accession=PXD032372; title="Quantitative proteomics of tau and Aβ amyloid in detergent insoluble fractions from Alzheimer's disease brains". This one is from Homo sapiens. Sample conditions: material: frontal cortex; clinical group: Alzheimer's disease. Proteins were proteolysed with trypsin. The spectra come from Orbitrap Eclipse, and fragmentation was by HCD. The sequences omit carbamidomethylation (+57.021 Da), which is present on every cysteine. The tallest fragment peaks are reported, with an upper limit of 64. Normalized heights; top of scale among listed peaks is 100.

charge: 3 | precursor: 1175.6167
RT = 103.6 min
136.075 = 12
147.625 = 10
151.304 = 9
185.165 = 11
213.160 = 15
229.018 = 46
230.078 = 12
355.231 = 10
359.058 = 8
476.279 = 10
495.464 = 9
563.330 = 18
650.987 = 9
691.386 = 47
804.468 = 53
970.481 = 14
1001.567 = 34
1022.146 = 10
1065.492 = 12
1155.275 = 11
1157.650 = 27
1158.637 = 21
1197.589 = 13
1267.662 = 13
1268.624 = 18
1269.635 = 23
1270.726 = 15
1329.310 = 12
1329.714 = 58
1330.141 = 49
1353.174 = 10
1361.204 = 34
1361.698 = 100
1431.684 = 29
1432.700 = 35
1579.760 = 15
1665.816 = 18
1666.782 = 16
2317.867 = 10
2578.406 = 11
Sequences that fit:
  LIQHAQIPPEDSEIITNM(+15.99)AHLGVPIVTDSTLR [good]
Elemental formula: C154H254N42O50S
Bond coverage: 8 of 31
Source protein: Syntaxin-binding protein 1 (STXBP1, P61764)
Location: 426-457
Ions assigned: y4 (476.279); y9 (1001.567); y11 +GV (1157.650); y12 +L (1270.726); y25^2 (1361.204); b3 +LIQ (355.231); b5 +HA (563.330); b6 +Q (691.386); b7 +I (804.468); y25^2+i (1361.698)